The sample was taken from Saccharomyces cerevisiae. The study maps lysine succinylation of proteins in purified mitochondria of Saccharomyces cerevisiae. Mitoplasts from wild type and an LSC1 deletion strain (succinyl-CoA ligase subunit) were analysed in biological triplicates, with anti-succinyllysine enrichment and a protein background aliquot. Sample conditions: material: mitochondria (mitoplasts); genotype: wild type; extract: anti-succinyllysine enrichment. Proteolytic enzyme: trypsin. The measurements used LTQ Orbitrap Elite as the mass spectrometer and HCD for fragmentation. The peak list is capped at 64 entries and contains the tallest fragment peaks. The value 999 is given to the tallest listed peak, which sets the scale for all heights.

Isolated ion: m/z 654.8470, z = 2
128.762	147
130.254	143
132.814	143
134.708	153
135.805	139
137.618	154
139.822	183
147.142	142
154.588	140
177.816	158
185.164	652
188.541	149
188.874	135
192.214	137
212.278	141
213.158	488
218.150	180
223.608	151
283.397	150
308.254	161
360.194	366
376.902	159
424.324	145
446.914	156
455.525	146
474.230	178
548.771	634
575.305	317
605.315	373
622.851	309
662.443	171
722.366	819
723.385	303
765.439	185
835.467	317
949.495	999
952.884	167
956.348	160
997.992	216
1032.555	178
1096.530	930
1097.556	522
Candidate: VLM(ox)NLFK(succ)EAK [65%]; or VLM(ox)NLFKEAK(succ) [30%]
Protein: Protein ISD11 (ISD11, Q6Q560) | Protein positions: 54-63 | Organism: Saccharomyces cerevisiae | Neutral mass: 1307.679 Da
Assigned peaks, assuming the first: 185.164 = a2, 213.158 = b2, 218.150 = y2, 360.194 = b3, 474.230 = b4, 548.771 = y8²⁺, 575.305 = y4, 605.315 = y9²⁺, 722.366 = y5, 835.467 = y6, 949.495 = y7, 1096.530 = y8